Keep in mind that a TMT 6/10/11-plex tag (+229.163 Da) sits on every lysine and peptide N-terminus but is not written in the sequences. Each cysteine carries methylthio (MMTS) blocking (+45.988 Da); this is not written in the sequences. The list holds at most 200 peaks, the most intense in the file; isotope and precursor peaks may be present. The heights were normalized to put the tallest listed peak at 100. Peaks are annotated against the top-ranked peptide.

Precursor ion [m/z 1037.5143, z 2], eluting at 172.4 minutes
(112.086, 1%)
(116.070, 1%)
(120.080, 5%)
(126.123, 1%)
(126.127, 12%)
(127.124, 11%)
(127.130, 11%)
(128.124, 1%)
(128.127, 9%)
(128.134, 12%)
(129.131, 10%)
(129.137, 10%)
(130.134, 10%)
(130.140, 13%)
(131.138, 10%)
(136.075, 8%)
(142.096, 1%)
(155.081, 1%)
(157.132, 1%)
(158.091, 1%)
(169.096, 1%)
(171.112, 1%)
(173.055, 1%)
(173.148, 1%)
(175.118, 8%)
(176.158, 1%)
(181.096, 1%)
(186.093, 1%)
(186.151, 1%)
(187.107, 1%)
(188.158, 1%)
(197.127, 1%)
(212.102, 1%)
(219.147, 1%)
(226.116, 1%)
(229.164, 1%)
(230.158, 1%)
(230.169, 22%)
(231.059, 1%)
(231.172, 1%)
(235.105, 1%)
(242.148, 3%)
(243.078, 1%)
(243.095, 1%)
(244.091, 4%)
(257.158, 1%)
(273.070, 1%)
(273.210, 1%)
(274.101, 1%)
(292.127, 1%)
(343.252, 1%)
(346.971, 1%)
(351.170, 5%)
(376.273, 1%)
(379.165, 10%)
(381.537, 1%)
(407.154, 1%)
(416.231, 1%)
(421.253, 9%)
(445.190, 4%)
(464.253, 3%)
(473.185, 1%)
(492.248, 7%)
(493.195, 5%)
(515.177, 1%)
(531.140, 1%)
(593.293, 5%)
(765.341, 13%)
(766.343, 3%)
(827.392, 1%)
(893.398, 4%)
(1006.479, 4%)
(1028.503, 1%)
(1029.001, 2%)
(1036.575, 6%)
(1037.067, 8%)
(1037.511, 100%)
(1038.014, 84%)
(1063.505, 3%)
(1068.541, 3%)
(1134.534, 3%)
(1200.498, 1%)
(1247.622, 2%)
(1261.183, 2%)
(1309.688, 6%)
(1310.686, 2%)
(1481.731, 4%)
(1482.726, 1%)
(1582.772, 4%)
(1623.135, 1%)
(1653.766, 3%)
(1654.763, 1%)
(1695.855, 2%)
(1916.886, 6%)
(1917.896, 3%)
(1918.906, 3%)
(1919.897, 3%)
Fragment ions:
precursor(2+): 1037.511
precursor(2+)+i: 1038.014
intact tag: 230.169
tag reporter: 130.140
b5: 765.341
tag reporter: 126.127
tag reporter: 128.134
tag reporter: 127.130
tag reporter: 127.124
tag reporter: 130.134
tag reporter: 129.131
b1: 379.165
tag reporter: 129.137
tag reporter: 131.138
y3: 421.253
tag reporter: 128.127
y1: 175.118
Y immonium: 136.075
b2: 492.248
y11: 1309.688
a1: 351.170
b3: 593.293
F immonium: 120.080
b7: 1006.479
y14: 1582.772
y13: 1481.731
int DQ: 244.091
b6: 893.398
b13: 1653.766
int QL: 242.148
b9: 1134.534
b5+i: 766.343
a2: 464.253
y9: 1068.541
b8: 1063.505
y15: 1695.855
precursor-H2O(2+)+i: 1029.001
y11+i: 1310.686
b10: 1247.622
y13+i: 1482.726
b13+i: 1654.763
y6: 827.392
precursor-H2O(2+): 1028.503
y1-NH3: 158.091
y2-NH3: 257.158
int YQD: 407.154
int YQ: 292.127
int TGD: 274.101
intact tag+i: 231.172
int LG: 171.112
int GD: 173.055
R-NH3 immonium: 112.086
tag reporter: 126.123
tag reporter: 128.124
Match: CITGDQLGALYQDFVR
Match confidence: high
Modified residues: only the fixed ones
Calculated monoisotopic mass: 2073.0226 Da
Precursor mass error: -4.1 ppm
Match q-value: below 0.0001
From protein: Gamma-enolase (Eno2, P07323)
Measured neutral mass: 2073.014 Da
Order not fixed by the main ion series: G4-D5, Y11-D13, F14-V15

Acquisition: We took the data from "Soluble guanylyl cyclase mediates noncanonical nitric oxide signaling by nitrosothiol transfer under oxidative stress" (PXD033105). The study's record names Mus musculus and Rattus norvegicus. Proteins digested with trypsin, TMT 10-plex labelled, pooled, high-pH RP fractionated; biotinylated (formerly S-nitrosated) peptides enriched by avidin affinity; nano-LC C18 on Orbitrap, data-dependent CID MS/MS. Digestion enzyme: trypsin. Acquisition was done on Q Exactive HF.